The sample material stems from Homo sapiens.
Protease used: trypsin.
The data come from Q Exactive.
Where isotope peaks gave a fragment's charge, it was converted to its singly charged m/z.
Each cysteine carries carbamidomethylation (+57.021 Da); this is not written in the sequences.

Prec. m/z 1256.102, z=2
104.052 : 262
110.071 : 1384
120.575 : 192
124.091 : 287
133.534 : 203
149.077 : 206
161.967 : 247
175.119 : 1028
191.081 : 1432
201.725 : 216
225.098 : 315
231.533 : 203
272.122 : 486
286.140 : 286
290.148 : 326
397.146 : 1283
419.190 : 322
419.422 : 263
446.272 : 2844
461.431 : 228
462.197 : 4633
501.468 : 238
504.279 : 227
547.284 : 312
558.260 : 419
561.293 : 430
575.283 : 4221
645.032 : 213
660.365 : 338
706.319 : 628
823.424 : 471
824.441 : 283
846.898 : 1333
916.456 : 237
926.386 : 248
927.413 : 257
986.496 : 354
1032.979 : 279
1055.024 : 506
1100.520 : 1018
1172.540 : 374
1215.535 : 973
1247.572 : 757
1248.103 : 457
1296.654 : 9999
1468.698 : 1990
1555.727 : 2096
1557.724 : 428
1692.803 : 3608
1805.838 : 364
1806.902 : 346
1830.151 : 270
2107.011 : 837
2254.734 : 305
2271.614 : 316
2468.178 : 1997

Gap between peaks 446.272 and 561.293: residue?
Subtraction gives 115.021, which matches the residue mass of aspartate (D) (115.027).

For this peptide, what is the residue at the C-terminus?
Residue: arginine (R).

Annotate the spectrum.
175.12 → y1 +R
446.27 → y4 +TAV
561.29 → y5 +D
660.37 → y6 +V
823.42 → y7 +Y
986.50 → y8 +Y
1296.65 → y11 +PVN
1468.70 → y13 +GD
1555.73 → y14 +S
1692.80 → y15 +H
846.90 → y15++
2107.01 → y19
191.08 → b1 +[+43.0058]-F
290.15 → b2 +V
462.20 → b4 +DG
575.28 → b5 +L
706.32 → b6 +M
1100.52 → b10
1215.54 → b11 +D
547.28 → a5
1247.57 → prec-NH3++
225.10 → int(HS)
272.12 → int(VDG)
286.14 → int(DGL)
397.15 → int(HSGD)
104.05 → imm. M
110.07 → imm. H

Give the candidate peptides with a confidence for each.
[+43.0058]-FVDGLMIHSGDPVNYYVDTAVR
Match confidence: probable, 90%
Other possibilities: -